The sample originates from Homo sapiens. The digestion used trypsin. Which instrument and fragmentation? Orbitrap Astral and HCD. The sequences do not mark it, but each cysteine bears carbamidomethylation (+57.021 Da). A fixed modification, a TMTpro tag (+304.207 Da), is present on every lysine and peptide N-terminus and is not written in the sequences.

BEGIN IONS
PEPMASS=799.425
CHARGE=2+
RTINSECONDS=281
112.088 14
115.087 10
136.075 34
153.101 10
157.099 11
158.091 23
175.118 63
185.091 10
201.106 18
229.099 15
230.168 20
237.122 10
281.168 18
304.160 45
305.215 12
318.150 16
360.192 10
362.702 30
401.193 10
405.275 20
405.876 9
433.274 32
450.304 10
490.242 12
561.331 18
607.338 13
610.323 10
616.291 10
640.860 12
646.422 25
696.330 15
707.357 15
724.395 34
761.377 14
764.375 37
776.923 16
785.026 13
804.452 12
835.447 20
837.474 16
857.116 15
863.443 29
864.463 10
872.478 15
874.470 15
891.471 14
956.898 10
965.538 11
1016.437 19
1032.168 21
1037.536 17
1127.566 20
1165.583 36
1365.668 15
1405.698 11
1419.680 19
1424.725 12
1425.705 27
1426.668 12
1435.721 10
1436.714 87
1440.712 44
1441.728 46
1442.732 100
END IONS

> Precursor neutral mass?
Taking the proton mass 1.00728 off the m/z and then multiplying by 2 gives 1596.835 Da.

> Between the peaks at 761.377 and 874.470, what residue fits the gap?
The gap is 113.093, which matches leucine or isoleucine (L/I), residue mass 113.084.

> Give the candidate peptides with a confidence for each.
  QQYLQSIEER (99%)

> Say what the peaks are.
175.118,y1
304.160,y2
761.377,y6
874.470,y7
1037.536,y8
1165.583,y9
433.274,b1
561.331,b2
724.395,b3
837.474,b4
965.538,b5
158.091,y1-NH3
616.291,y5-NH3
707.357,b3-NH3
405.275,a1
112.088,imm. R-NH3
136.075,imm. Y
305.215,cleaved tag

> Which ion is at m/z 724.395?
That's b3 at m/z 724.395, in other words the first 3 residues (QQY), charge 1+.

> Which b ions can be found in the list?
b1, b2, b3, b4 and b5.

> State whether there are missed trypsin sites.
No site was missed.

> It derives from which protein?
Succinate dehydrogenase [ubiquinone] iron-sulfur subunit, mitochondrial (SDHB, P21912), residues 168 to 177.